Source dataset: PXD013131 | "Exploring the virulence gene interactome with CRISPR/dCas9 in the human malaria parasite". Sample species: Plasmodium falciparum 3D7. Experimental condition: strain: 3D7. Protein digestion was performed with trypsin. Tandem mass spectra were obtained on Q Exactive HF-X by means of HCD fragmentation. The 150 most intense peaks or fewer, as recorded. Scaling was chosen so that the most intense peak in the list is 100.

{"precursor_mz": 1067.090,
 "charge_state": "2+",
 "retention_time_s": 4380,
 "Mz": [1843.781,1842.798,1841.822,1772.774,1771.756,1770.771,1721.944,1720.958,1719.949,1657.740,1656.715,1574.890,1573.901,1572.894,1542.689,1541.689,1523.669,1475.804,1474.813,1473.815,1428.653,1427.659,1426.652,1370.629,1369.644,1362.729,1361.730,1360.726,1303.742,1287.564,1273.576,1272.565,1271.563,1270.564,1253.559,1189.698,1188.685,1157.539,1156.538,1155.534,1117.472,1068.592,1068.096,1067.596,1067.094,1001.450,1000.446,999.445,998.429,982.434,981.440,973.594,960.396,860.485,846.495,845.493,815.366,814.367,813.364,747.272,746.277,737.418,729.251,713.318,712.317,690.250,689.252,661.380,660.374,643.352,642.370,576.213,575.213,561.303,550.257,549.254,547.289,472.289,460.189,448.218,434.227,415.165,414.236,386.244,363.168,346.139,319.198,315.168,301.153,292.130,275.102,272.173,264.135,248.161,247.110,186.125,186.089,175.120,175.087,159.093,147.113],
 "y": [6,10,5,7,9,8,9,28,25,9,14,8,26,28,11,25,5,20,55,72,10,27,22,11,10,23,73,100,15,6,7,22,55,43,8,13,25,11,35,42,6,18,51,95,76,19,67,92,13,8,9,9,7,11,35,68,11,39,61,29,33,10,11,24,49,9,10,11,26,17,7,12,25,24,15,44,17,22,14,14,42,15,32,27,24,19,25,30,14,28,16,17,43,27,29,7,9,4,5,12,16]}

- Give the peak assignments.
  175.120 -> y1 +R, 272.173 -> y2 +P, 472.289 -> y4 +SL, 845.493 -> y7 +PYI, 973.594 -> y8 +K, 1188.685 -> y10 +NT, 1360.726 -> y12 +GD, 1473.815 -> y13 +I, 737.418 -> y13++, 1572.894 -> y14 +V, 1719.949 -> y15 +F, 860.485 -> y15++, 315.168 -> b3 +LSN, 414.236 -> b4 +V, 561.303 -> b5 +F, 660.374 -> b6 +V, 642.370 -> b6-H2O, 643.352 -> b6-NH3, 386.244 -> a4, 1067.094 -> parent++, 301.153 -> int. SNV, 448.218 -> int. SNVF, 661.380 -> b6 13C, 846.495 -> y7 13C, 1067.596 -> parent++ 13C, 1068.096 -> parent++ 13C2, 1068.592 -> parent++ 13C3, 1189.698 -> y10 13C, 1361.730 -> y12 13C, 1362.729 -> y12 13C2, 1474.813 -> y13 13C, 1475.804 -> y13 13C2, 1573.901 -> y14 13C, 1720.958 -> y15 13C

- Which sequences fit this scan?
  LSNVFVIGDNTKPYISLPR (prob. 99%)
Likely co-fragmented peptide: QYANDNGVDGVWTYDDATK/2 at m/z 1066.46, with 147.113 -> y1, 248.161 -> y2, 292.130 -> b2, 319.198 -> y3, 363.168 -> b3, 434.227 -> y4, 549.254 -> y5, 712.317 -> y6, 813.364 -> y7, 999.445 -> y8, 1155.534 -> y10, 1270.564 -> y11, 1426.652 -> y13